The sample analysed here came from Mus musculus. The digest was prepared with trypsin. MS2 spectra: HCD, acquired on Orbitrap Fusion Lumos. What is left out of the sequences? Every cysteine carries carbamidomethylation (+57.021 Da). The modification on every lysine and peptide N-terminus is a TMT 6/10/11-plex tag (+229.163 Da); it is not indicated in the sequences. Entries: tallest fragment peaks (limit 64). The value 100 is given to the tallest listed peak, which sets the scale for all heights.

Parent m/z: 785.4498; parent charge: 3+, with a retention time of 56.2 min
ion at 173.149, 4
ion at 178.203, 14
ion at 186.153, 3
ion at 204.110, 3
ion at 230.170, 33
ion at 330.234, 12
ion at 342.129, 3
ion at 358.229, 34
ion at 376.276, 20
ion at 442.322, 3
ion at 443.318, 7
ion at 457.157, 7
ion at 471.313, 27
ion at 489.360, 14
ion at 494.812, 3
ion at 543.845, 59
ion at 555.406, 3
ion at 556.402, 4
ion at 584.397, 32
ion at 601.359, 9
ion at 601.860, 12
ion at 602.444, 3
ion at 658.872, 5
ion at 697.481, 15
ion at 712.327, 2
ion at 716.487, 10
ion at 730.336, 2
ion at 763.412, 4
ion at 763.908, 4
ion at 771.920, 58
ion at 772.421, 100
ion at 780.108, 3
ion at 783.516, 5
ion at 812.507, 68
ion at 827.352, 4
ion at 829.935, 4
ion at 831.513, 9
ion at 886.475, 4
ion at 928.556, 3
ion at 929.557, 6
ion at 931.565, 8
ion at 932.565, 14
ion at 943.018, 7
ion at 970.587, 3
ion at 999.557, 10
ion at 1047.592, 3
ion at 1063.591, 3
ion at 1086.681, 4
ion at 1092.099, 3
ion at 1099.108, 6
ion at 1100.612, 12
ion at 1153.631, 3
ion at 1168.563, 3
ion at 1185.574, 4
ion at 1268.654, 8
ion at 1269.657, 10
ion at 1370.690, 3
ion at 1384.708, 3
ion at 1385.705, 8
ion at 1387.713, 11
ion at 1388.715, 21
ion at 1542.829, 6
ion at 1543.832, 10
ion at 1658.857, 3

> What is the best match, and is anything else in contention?
QLLIDPEDDVRDNILK [99%]

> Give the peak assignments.
230.170 intact tag | 330.234 a1 | 342.129 DPE internal | 358.229 b1 | 376.276 y1 | 443.318 a2 | 457.157 DPED internal | 471.313 b2 | 489.360 y2 | 543.845 y7++ | 556.402 a3 | 584.397 b3 | 601.359 y8++ | 601.860 y8++ iso1 | 602.444 y3 | 658.872 y9++ | 697.481 b4 | 712.327 PEDDVR internal | 716.487 y4 | 763.412 y11-NH3++ | 763.908 y11-NH3++ iso1 | 771.920 y11++ | 772.421 y11++ iso1 | 812.507 b5 | 831.513 y5 | 970.587 y6-NH3 | 1086.681 y7 | 1153.631 b8 | 1268.654 b9 | 1269.657 b9 iso1 | 1542.829 y11 | 1543.832 y11 iso1

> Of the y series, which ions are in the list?
y1, y2, y3, y4, y5, y7, y8, y9 and y11.

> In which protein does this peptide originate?
Cadherin-2 (Cdh2, P15116), residues 757 to 772 (other genes whose proteins hold it: 1).